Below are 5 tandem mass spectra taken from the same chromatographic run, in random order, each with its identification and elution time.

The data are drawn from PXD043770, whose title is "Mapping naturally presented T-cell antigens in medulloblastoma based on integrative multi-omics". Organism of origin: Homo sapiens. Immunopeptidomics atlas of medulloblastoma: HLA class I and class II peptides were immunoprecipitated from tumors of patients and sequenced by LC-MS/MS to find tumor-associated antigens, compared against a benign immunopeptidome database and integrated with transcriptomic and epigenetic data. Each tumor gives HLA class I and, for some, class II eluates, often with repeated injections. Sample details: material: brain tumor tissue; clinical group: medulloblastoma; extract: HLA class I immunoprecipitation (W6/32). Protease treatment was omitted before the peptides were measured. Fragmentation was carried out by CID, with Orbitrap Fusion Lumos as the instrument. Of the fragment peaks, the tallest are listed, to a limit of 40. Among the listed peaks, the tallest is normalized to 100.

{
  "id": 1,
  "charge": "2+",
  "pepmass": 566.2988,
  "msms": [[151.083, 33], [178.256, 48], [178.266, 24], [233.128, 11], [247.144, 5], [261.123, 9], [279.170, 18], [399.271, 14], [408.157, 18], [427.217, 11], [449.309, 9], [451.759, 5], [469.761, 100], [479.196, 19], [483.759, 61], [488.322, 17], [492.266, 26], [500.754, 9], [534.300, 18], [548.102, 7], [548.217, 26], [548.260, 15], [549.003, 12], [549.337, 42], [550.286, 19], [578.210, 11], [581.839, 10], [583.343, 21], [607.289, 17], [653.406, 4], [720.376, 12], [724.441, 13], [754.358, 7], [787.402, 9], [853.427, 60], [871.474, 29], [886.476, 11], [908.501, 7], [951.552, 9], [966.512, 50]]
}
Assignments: 279.170 (y2) | 653.406 (y5) | 724.441 (y6) | 871.474 (y7) | 261.123 (b2) | 408.157 (b3) | 479.196 (b4) | 607.289 (b5) | 754.358 (b6) | 853.427 (b7) | 427.217 (b7++) | 966.512 (b8) | 483.759 (b8++) | 233.128 (a2) | 534.300 (precursor-CH4SO++) | 488.322 (int(KFVI))
Best match: PYM(+15.99)AKFVIF
Probability correct: 0.99
Eluted at 67.1 min

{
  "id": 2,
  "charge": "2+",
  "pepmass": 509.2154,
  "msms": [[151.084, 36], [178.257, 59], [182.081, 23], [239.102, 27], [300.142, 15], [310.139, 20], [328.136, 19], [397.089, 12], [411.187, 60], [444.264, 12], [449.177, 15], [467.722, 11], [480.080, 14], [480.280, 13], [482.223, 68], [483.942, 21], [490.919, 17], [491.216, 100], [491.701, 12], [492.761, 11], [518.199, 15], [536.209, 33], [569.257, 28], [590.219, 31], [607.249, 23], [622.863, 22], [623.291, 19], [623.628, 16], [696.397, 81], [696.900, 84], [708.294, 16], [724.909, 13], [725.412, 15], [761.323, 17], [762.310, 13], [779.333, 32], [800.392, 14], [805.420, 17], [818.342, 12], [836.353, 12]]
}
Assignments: 182.081 (y1) | 239.102 (y2) | 310.139 (y3) | 411.187 (y4) | 482.223 (y5) | 569.257 (y6) | 449.177 (b5) | 536.209 (b6) | 607.249 (b7) | 708.294 (b8) | 779.333 (b9) | 836.353 (b10) | 518.199 (b6-H2O) | 590.219 (b7-NH3) | 761.323 (b9-H2O) | 762.310 (b9-NH3) | 818.342 (b10-H2O)
Best match: GYGGNSATAGY
Probability correct: 0.99
Eluted at 34.6 min

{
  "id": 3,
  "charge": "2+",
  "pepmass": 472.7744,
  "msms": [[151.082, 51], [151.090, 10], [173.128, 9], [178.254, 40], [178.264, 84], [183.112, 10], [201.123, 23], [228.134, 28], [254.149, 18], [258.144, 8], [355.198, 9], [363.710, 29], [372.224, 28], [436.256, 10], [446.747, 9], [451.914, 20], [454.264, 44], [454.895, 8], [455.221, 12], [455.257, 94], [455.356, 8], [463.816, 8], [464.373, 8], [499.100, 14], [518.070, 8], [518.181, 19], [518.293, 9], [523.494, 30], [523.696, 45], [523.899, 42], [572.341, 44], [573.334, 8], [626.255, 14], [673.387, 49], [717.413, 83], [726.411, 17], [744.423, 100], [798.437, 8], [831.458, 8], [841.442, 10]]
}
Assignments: 372.224 (y3) | 572.341 (y5) | 673.387 (y6) | 744.423 (y7) | 831.458 (y8) | 201.123 (b2) | 798.437 (b8) | 258.144 (y2-NH3) | 455.257 (y4-H2O) | 228.134 (y4-H2O++) | 726.411 (y7-H2O) | 363.710 (y7-H2O++) | 183.112 (b2-H2O) | 254.149 (b3-H2O) | 355.198 (b4-H2O) | 454.264 (b5-H2O) | 173.128 (a2)
Best match: LSATVTPQK
Probability correct: 0.99
Eluted at 25.5 min

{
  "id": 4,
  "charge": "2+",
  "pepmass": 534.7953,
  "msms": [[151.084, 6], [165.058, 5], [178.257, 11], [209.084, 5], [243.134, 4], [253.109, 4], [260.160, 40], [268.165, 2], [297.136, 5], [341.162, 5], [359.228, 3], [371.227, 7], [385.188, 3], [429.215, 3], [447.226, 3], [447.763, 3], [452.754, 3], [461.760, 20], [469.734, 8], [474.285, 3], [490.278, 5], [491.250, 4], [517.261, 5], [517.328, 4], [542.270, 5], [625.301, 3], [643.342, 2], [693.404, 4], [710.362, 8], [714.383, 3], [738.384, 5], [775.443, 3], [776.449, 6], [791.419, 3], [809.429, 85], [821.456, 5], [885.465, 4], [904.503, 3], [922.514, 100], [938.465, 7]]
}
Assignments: 260.160 (y2) | 359.228 (y3) | 542.270 (b5) | 710.362 (b7) | 809.429 (b8) | 922.514 (b9) | 461.760 (b9++) | 243.134 (y2-NH3) | 791.419 (b8-H2O) | 904.503 (b9-H2O) | 452.754 (b9-H2O++) | 268.165 (int(PAV))
Best match: GVHTFPAVLQ
Probability correct: 0.99
Eluted at 51.4 min

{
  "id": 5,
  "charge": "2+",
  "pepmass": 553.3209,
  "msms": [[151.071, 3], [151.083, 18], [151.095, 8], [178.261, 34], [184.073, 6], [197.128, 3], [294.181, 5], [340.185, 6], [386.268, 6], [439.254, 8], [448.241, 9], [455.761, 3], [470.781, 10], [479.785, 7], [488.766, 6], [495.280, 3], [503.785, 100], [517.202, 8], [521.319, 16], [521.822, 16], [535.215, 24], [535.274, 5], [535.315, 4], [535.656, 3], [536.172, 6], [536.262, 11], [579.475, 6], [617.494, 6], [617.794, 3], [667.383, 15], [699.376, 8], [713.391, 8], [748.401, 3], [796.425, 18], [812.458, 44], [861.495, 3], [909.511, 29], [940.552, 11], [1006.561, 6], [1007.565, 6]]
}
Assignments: 294.181 (y2) | 667.383 (y5) | 796.425 (y6) | 909.511 (y7) | 1006.561 (y8) | 503.785 (y8++) | 197.128 (b2) | 439.254 (b4) | 699.376 (b6) | 812.458 (b7) | 940.552 (b8) | 470.781 (b8++) | 521.319 (precursor-CH4SO++) | 340.185 (int(PLE)) | 713.391 (int(PLEIM(+15.99)I)) | 521.822 (precursor-CH4SO++ iso1) | 1007.565 (y8 iso1)
Best match: VPLEIM(+15.99)IKF
Probability correct: 0.99
Eluted at 72.3 min